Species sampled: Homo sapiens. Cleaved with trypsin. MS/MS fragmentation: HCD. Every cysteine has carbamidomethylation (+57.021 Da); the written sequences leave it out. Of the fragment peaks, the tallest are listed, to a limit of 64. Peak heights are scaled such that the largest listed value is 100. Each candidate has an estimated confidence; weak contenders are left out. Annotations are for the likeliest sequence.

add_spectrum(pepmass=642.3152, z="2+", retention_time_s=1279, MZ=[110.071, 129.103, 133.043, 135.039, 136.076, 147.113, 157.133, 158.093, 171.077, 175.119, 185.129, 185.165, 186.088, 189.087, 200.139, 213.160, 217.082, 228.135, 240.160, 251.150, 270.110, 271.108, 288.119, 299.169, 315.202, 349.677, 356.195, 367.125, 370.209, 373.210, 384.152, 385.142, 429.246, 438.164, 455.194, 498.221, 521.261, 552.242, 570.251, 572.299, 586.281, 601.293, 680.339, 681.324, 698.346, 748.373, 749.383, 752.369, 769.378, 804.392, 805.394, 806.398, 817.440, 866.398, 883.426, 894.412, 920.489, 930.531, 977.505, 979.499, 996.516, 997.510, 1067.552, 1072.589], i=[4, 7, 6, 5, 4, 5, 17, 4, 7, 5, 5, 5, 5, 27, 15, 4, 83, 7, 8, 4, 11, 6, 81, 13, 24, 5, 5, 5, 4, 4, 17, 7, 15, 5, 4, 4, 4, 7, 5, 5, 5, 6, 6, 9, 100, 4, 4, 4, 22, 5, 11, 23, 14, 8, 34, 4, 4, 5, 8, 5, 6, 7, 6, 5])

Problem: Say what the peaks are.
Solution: 147.11 (y1 +K); 315.20 (y3 +PA); 429.25 (y4 +N); 601.29 (y6 +GD); 698.35 (y7 +P); 349.68 (y7 2+); 769.38 (y8 +A); 883.43 (y9 +N); 996.52 (y10 +I); 1067.55 (y11 +A); 217.08 (b2 +SE); 288.12 (b3 +A); 586.28 (b6 +INA); 129.10 (y1-H2O); 200.14 (y2-H2O); 680.34 (y7-H2O); 681.32 (y7-NH3); 866.40 (y9-NH3); 270.11 (b3-H2O); 498.22 (b5-NH3); 189.09 (a2); 157.13 (AI-CO internal); 158.09 (NA-CO internal); 185.13 (AI internal); 186.09 (NA internal); 228.14 (IN internal); 299.17 (AIN internal); 370.21 (AINA internal); 384.15 (PGDN internal); 552.24 (PGDNPA internal)

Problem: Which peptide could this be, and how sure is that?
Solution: SEAINAPGDNPAK (confidence 0.99)